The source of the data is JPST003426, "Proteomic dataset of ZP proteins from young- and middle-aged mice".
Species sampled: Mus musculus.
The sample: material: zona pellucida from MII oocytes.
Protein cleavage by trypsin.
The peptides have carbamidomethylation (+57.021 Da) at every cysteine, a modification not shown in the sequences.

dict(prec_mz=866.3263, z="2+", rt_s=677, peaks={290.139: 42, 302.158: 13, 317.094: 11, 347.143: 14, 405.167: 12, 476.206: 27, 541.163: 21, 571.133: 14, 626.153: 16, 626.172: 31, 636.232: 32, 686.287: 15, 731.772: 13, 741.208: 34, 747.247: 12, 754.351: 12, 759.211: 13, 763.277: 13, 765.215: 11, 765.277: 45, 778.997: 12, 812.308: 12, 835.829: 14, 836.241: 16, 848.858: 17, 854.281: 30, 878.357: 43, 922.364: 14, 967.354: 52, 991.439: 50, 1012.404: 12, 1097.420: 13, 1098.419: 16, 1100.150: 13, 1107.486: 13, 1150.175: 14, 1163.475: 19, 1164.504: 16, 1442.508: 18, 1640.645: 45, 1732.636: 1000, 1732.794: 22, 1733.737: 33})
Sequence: E[-18.0106]CCHGDLLECADDR
Assignment confidence: 80%
Next best: ECCHGD[-18.0106]LLECADDR (5%)
The peaks do not settle the modification site.
Measured neutral mass: 1730.638 Da
Identified fragments (first sequence):
m/z 290.139: y2+
m/z 405.167: y3+
m/z 476.206: y4+
m/z 626.172: b5+
m/z 636.232: y5+
m/z 741.208: b6+
m/z 765.277: y6+
m/z 854.281: b7+
m/z 878.357: y7+
m/z 967.354: b8+
m/z 991.439: y8+
m/z 1163.475: y10+
m/z 1442.508: b12+